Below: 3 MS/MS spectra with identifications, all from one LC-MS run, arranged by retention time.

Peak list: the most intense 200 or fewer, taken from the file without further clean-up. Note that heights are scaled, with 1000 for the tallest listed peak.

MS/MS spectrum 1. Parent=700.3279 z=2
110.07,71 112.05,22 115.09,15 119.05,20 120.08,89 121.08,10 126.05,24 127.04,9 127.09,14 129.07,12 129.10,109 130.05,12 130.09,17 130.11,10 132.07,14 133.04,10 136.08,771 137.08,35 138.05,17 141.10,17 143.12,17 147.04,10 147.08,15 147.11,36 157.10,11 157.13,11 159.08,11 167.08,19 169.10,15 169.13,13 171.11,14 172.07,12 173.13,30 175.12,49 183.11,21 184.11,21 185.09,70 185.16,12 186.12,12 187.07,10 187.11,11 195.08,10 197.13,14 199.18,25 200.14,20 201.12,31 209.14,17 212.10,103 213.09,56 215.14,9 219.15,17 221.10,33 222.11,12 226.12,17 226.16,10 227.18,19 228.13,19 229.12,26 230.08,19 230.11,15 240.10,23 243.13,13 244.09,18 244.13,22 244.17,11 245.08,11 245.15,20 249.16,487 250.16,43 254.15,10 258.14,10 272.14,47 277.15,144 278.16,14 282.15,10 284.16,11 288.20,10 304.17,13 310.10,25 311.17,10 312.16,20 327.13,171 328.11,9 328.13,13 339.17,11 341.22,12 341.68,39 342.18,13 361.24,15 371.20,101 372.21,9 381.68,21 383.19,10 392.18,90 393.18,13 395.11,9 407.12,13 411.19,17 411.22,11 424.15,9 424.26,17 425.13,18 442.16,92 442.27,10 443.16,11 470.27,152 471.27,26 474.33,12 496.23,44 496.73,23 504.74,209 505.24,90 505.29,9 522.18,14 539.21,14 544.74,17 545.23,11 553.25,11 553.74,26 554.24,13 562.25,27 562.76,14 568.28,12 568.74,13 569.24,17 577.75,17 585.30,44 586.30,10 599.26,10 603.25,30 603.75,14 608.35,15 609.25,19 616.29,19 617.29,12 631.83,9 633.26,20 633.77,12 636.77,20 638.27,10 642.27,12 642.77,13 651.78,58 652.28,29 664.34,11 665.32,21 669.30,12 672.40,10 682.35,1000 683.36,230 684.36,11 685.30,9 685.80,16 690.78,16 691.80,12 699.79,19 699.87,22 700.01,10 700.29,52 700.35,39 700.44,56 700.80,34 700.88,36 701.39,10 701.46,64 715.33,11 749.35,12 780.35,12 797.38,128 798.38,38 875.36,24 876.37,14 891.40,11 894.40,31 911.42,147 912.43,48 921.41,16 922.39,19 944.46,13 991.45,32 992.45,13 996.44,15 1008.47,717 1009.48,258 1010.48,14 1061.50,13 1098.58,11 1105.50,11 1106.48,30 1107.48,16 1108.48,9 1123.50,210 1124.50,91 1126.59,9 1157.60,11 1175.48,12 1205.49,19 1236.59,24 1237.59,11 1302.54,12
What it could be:
  YLDPNDPDVVD(-h2o)R, probability 0.90
Peak labels: 136.08 is imm Y | 137.08 is imm Y 13C | 175.12 is y1 | 184.11 is internal-PN-CO | 185.09 is internal-DP-CO | 201.12 is internal-LD-CO | 212.10 is internal-PN | 213.09 is internal-DP | 229.12 is internal-LD | 230.08 is internal-ND | 249.16 is a2 | 250.16 is a2 13C | 272.14 is y2 | 277.15 is b2 | 278.16 is b2 13C | 312.16 is internal-PDV | 327.13 is internal-DPN | 328.11 is internal-DPD | 328.13 is internal-DPN 13C | 341.68 is y6(2+) | 342.18 is y6(2+) 13C | 371.20 is y3 | 372.21 is y3 13C | 392.18 is b3 | 393.18 is b3 13C | 411.19 is internal-DVVD(-h2o) | 411.22 is internal-PDVV | 442.16 is internal-DPND | 443.16 is internal-DPND 13C | 470.27 is y4 | 471.27 is y4 13C | 496.23 is y9-NH3(2+) | 496.73 is y9-NH3(2+) 13C | 504.74 is y9(2+) | 505.24 is y9(2+) 13C | 539.21 is internal-PNDPD | 553.25 is y10-H2O(2+) | 553.74 is y10-NH3(2+) | 554.24 is y10-NH3(2+) 13C | 562.25 is y10(2+) | 562.76 is y10(2+) 13C | 568.28 is y5-NH3 | 585.30 is y5 | 586.30 is y5 13C | 664.34 is y6-H2O | 665.32 is y6-NH3 | 682.35 is y6 | 683.36 is y6 13C | 684.36 is y6 13C2 | 780.35 is y7-NH3 | 797.38 is y7 | 798.38 is y7 13C | 894.40 is y8-NH3 | 911.42 is y8 | 912.43 is y8 13C | 991.45 is y9-NH3 | 992.45 is y9-NH3 13C | 1008.47 is y9 | 1009.48 is y9 13C | 1010.48 is y9 13C2 | 1105.50 is y10-H2O | 1106.48 is y10-NH3 | 1107.48 is y10-NH3 13C | 1108.48 is y10-NH3 13C2 | 1123.50 is y10 | 1124.50 is y10 13C | 1236.59 is y11 | 1237.59 is y11 13C

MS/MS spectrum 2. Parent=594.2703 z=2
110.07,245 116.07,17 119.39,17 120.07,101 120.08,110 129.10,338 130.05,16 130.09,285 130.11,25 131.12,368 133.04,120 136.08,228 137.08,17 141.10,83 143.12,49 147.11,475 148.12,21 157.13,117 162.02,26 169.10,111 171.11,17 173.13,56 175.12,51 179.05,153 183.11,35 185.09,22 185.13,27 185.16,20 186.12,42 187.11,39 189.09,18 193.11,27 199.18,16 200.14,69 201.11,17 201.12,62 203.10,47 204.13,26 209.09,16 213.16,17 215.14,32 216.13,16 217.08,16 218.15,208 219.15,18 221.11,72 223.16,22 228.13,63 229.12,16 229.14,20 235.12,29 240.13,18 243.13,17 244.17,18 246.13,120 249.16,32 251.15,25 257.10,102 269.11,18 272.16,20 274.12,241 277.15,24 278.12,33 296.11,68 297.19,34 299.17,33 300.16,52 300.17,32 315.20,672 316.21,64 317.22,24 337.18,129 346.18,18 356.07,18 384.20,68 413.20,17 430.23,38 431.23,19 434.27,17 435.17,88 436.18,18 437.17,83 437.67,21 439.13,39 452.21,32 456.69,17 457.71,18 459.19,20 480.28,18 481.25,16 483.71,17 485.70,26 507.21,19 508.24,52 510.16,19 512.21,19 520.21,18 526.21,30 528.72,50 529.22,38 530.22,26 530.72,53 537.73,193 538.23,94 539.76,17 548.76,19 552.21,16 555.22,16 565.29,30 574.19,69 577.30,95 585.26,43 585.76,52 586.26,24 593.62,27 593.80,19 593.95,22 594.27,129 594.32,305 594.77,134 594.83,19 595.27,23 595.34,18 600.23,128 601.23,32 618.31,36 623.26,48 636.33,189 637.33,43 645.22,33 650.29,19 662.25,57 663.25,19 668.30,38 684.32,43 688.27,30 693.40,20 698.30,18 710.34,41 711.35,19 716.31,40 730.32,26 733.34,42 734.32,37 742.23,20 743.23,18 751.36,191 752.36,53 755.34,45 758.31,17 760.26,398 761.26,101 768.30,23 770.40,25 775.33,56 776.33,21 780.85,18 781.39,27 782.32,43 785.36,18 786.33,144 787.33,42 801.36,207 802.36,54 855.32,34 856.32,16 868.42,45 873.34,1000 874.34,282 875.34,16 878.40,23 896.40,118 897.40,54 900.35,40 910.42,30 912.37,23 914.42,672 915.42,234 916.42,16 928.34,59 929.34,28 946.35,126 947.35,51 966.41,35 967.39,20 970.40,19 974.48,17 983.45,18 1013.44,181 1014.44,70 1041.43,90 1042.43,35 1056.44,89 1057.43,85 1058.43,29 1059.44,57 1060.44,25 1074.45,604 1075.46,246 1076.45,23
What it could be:
  IC(cam)YDALDPAK with a sodium ion in place of a proton (+21.982 Da); the site is not settled, probability 0.90
Peak labels: 129.10 is y1-H2O | 130.09 is y1-NH3 | 130.11 is y1-H2O 13C | 133.04 is imm C(cam) | 136.08 is imm Y | 137.08 is imm Y 13C | 141.10 is internal-PA-CO | 147.11 is y1 | 148.12 is y1 13C | 157.13 is internal-AL-CO | 169.10 is internal-PA | 185.13 is internal-AL | 200.14 is y2-H2O | 201.12 is y2-NH3 | 218.15 is y2 | 219.15 is y2 13C | 246.13 is a2 | 274.12 is b2 | 297.19 is y3-H2O | 300.16 is internal-DAL | 315.20 is y3 | 316.21 is y3 13C | 439.13 is internal-C(cam)YD | 457.71 is y8(2+) | 510.16 is internal-C(cam)YDA | 528.72 is y9-H2O(2+) | 537.73 is y9(2+) | 538.23 is y9(2+) 13C | 552.21 is b4 | 565.29 is y5 | 585.26 is precursor-H2O(2+) | 585.76 is precursor-NH3(2+) | 586.26 is precursor-NH3(2+) 13C | 594.27 is precursor(2+) | 594.77 is precursor(2+) 13C | 636.33 is y6 | 637.33 is y6 13C | 733.34 is y7-H2O | 734.32 is y7-NH3 | 751.36 is y7 | 752.36 is y7 13C | 873.34 is b7 | 874.34 is b7 13C | 896.40 is y8-H2O | 897.40 is y8-H2O 13C | 914.42 is y8 | 915.42 is y8 13C | 916.42 is y8 13C2 | 970.40 is b8 | 1013.44 is a9 | 1014.44 is a9 13C | 1041.43 is b9 | 1042.43 is b9 13C | 1056.44 is y9-H2O | 1057.43 is y9-H2O 13C | 1058.43 is y9-H2O 13C2 | 1074.45 is y9 | 1075.46 is y9 13C

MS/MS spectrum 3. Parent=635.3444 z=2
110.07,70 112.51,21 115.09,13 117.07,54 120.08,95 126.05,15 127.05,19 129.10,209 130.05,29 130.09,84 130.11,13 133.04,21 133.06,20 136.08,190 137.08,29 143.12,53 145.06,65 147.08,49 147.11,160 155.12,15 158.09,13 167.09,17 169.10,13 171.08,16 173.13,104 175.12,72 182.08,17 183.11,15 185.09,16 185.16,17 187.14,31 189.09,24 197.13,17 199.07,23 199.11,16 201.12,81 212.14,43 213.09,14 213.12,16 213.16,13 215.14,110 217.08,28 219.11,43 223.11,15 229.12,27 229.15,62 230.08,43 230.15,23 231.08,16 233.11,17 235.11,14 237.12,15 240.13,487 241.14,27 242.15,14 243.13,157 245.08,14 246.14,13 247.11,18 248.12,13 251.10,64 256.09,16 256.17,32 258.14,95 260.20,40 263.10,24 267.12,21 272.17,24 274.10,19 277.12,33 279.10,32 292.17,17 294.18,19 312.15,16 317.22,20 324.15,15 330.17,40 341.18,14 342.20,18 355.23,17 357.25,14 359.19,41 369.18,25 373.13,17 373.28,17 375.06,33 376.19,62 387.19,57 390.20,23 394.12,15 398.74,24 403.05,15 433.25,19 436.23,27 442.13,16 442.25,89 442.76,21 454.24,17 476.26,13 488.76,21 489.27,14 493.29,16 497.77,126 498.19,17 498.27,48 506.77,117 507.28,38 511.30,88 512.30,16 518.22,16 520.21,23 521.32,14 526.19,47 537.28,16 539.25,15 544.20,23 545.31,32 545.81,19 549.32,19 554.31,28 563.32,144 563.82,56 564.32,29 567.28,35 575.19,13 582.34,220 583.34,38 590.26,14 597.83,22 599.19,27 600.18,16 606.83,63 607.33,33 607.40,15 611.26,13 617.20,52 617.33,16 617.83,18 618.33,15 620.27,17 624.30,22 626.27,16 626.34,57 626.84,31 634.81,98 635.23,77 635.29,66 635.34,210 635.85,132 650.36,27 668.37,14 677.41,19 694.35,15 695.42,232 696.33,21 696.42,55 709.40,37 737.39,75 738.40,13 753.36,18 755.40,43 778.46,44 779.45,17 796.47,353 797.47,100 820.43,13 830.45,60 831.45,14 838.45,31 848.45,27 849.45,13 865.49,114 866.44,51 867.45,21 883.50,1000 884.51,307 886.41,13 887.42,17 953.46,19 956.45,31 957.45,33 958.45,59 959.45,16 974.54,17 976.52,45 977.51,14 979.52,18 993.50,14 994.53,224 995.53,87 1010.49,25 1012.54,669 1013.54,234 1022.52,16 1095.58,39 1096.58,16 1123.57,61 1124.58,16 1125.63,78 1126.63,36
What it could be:
  GSLESTLAH(cam)GLK, probability 0.90
Peak labels: 110.07 is imm H | 117.07 is a2 | 127.05 is b2-H2O | 129.10 is y1-H2O | 130.09 is y1-NH3 | 130.11 is y1-H2O 13C | 145.06 is b2 | 147.11 is y1 | 171.08 is internal-ST-H2O | 173.13 is internal-SL-CO | 183.11 is internal-SL-H2O | 187.14 is internal-TL-CO | 189.09 is internal-ST | 197.13 is internal-TL-H2O | 199.07 is internal-ES-H2O | 201.12 is internal-SL | 215.14 is internal-TL | 217.08 is internal-ES | 230.15 is a3 | 240.13 is b3-H2O | 241.14 is b3-H2O 13C | 243.13 is internal-LE | 258.14 is b3 | 260.20 is y2 | 312.15 is internal-SLE-H2O | 317.22 is y3 | 330.17 is internal-SLE | 359.19 is a4 | 369.18 is b4-H2O | 387.19 is b4 | 398.74 is y7(2+) | 433.25 is y8-H2O(2+) | 436.23 is internal-LAH(cam)G | 442.25 is y8(2+) | 442.76 is y8(2+) 13C | 493.29 is y4-H2O | 497.77 is y9-H2O(2+) | 498.27 is y9-H2O(2+) 13C | 506.77 is y9(2+) | 507.28 is y9(2+) 13C | 511.30 is y4 | 512.30 is y4 13C | 554.31 is y10-H2O(2+) | 563.32 is y10(2+) | 563.82 is y10(2+) 13C | 564.32 is y10(2+) 13C2 | 582.34 is y5 | 583.34 is y5 13C | 597.83 is y11-H2O(2+) | 606.83 is y11(2+) | 607.33 is y11(2+) 13C | 626.34 is precursor-H2O(2+) | 626.84 is precursor-H2O(2+) 13C | 635.34 is precursor(2+) | 635.85 is precursor(2+) 13C | 695.42 is y6 | 696.42 is y6 13C | 778.46 is y7-H2O | 796.47 is y7 | 797.47 is y7 13C | 865.49 is y8-H2O | 883.50 is y8 | 884.51 is y8 13C | 953.46 is b9 | 994.53 is y9-H2O | 995.53 is y9-H2O 13C | 1010.49 is b10 | 1012.54 is y9 | 1013.54 is y9 13C | 1095.58 is a11 | 1096.58 is a11 13C | 1123.57 is b11 | 1124.58 is b11 13C | 1125.63 is y10 | 1126.63 is y10 13C

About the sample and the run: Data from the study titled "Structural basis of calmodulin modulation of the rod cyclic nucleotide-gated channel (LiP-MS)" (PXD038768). Organism: Bos taurus. Enzymatic digestion was performed using trypsin. Fragmentation: HCD; instrument: Orbitrap Exploris 480.